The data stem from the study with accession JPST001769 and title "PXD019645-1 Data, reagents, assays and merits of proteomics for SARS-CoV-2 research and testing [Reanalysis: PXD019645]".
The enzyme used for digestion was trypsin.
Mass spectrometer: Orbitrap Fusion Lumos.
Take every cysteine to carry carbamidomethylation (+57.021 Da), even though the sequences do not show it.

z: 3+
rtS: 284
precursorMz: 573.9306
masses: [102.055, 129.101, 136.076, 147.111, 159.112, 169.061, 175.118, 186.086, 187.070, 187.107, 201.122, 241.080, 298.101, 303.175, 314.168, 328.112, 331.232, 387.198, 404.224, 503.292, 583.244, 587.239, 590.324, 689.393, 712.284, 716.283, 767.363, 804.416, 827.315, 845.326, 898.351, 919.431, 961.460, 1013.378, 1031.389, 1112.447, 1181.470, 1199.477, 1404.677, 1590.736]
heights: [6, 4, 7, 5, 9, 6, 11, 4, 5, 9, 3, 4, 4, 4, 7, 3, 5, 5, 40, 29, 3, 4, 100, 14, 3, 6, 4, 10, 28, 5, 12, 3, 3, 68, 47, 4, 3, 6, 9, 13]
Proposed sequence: EGEEREDADVSVTQR - 0.99
Mods: none
Chemical formula: C67H110N22O31
Mass error: -0.4 ppm
Intensity explained: 89%
Bond coverage: 11 of 14
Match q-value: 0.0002
Fragment annotation: 102.055 a1 | 159.112 int. VS-CO | 169.061 b2-H2O | 175.118 y1 | 187.070 b2 | 187.107 int. VS | 201.122 int. VT | 298.101 b3-H2O | 303.175 y2 | 387.198 y3-NH3 | 404.224 y3 | 503.292 y4 | 583.244 b5-H2O | 590.324 y5 | 689.393 y6 | 712.284 b6-H2O | 767.363 y13^2 | 804.416 y7 | 827.315 b7-H2O | 845.326 b7 | 898.351 b8-H2O | 1013.378 b9-H2O | 1031.389 b9 | 1112.447 b10-H2O | 1199.477 b11-H2O | 1404.677 y12 | 1590.736 y14